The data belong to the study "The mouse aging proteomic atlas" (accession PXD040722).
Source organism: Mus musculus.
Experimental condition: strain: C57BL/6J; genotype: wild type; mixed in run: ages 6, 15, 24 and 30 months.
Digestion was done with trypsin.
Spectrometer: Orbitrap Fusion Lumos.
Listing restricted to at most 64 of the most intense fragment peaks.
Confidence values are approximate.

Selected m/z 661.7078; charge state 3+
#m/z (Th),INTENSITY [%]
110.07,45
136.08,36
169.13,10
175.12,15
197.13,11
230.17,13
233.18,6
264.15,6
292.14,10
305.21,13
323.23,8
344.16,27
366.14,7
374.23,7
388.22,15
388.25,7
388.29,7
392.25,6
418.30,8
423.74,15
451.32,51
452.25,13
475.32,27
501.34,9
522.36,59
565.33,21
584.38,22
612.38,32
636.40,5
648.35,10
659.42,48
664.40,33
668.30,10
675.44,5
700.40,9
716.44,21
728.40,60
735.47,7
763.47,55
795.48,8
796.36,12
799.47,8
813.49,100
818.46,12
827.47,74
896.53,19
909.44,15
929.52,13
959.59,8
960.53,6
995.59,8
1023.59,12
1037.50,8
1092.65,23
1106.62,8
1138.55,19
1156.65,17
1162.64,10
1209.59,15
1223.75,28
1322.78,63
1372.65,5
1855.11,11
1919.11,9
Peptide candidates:
1. (+304.21)-M(+15.99)LYVPVM(+15.99)PGHAK(+304.21) (prob. 99%)
Modified residues: a TMTpro tag on the N-terminus, oxidation on M1, oxidation on M7 and a TMTpro tag on K12
From protein: Ubiquitin-like modifier-activating enzyme 6 (Uba6, Q8C7R4)
Species: Mus musculus
Assigned peaks: y(5) at 813.49, b(4) at 827.47, b(3) at 728.40, y(2) at 522.36, b(4)-CH4SO at 763.47, y(1) at 451.32, y(3) at 659.42, imm. H at 110.07, imm. Y at 136.08, b(3)-CH4SO at 664.40, int PVM(+15.99) at 344.16, y(8)-CH4SO at 1092.65, b(2) at 565.33, y(4) at 716.44, y(6)-CH4SO at 896.53, y(8) at 1156.65, b(1) at 452.25, tag ion at 305.21, b(6) at 1023.59, int VP at 197.13, int PGH at 292.14, int VP-CO at 169.13, a(3) at 700.40, b(2)-CH4SO at 501.34, a(4) at 799.47, b(7)-CH4SO at 1106.62, a(6) at 995.59, b(6)-CH4SO at 959.59, y(6) at 960.53